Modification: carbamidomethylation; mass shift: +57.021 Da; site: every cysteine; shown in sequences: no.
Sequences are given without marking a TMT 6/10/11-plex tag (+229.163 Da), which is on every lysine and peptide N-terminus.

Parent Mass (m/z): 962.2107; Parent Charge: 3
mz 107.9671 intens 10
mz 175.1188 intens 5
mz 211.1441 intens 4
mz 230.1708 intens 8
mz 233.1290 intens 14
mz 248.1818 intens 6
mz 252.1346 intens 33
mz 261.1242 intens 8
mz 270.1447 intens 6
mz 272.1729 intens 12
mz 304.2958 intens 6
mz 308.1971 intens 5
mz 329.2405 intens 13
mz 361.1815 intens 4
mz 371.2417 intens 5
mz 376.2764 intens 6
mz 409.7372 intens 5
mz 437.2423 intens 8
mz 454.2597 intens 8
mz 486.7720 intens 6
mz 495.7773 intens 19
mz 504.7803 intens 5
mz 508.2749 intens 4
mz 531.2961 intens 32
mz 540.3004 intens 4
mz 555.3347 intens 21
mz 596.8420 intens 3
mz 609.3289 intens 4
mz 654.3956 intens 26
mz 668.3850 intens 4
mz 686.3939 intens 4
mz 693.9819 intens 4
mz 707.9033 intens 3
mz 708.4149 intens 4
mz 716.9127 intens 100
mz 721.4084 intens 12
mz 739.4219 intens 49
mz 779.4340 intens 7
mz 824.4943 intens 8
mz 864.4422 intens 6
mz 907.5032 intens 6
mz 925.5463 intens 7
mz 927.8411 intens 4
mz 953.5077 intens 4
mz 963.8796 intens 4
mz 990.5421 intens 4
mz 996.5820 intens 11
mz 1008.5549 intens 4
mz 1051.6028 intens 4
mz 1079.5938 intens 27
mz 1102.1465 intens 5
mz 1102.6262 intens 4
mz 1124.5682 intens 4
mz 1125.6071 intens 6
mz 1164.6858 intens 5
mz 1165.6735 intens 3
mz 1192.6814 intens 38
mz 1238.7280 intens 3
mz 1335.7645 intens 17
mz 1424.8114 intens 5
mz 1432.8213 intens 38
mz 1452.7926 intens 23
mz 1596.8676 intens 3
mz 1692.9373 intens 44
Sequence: VPEPSPATALPYPPLEATGLPSVVPR
Estimated confidence: 0.99
Mods: only the fixed ones; Calculated monoisotopic mass: 2883.5949 Da; Precursor error: +5.3 ppm; Backbone bonds with an ion: 17 of 25; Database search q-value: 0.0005; Source protein: VPS37B subunit of ESCRT-I (Vps37b, A0A8I6ACY9); Protein positions: 185-210; Precursor neutral mass: 2883.610 Da; Order not shown by the fragments: P2-E3, P4-S5, P6-A7, P11-Y12, L15-E16, G19-L20, P21-V23
Fragment assignments: {"716.91": "y14++", "739.42": "b5+", "1692.94": "y16+", "1432.82": "y14+", "1192.68": "b10+", "252.13": "internal PAT-H2O", "1079.59": "b9+", "654.40": "y6+", "1452.79": "b12+", "555.33": "b3+", "1335.76": "y13+", "233.13": "internal PY-CO", "329.24": "b1+", "721.41": "b5-H2O+", "272.17": "y2+", "996.58": "y10+", "824.49": "y8+", "437.24": "internal PPLE", "230.17": "tag ion", "261.12": "internal PY", "925.55": "y9+", "907.50": "b7+", "270.14": "internal PAT", "1164.69": "a10+", "371.24": "y3+", "175.12": "y1+", "308.20": "internal PPL", "990.54": "b8-H2O+", "508.27": "internal PPLEA", "1008.55": "b8+", "609.33": "internal PPLEAT", "1051.60": "a9+", "211.14": "internal LP", "668.39": "y13++", "707.90": "y14-H2O++", "1238.73": "y12+"}

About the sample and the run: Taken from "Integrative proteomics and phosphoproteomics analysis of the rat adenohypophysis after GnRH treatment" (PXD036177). Source organism: Rattus norvegicus. The sample: material: adenohypophysis; multiplexed conditions: negative control and GnRH (gonadorelin) treated. Protease: trypsin. Fragmentation by HCD; spectra measured on Q Exactive HF.